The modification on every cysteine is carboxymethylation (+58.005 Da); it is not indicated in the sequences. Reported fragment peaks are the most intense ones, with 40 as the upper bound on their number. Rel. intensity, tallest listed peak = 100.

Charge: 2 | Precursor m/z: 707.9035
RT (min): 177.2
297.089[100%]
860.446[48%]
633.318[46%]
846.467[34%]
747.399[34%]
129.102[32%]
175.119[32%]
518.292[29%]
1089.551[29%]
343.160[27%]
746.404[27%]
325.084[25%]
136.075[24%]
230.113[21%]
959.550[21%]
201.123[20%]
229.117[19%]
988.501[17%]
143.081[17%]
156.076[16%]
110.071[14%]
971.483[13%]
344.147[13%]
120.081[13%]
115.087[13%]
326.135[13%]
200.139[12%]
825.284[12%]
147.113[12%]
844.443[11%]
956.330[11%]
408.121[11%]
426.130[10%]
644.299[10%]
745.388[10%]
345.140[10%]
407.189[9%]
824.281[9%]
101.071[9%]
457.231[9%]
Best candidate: VENLLVSNQGTIK (very likely)
Modified residues: none
Formula: C61H107N17O21
Monoisotopic mass: 1413.7827 Da
Error: +6.9 ppm
Matched intensity: 26%
Bonds covered: 6 of 12
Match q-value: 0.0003
Protein match: Cyclin-G-associated kinase (GAK, U3EP42)
Protein's organism: Callithrix jacchus
Order taken from the database: V1-E2, S7-I12
Peak labels:
  147.113 y1
  747.399 y7
  846.467 y8
  959.550 y9
  229.117 b2
  343.160 b3
  129.102 y1-H2O
  326.135 b3-NH3
  201.123 a2
  101.071 immonium Q
Probable co-eluting peptide: CYTQNIDTLER (2+), giving y1 175.119, b2 325.084, b3 426.130, y4 518.292, y5 633.318, y6 746.404, y7 860.446, y8 988.501, y9 1089.551

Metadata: The study covers Callithrix jacchus and Mus musculus. Proteins were subjected to digestion with trypsin. Acquisition: HCD on Q Exactive HF-X.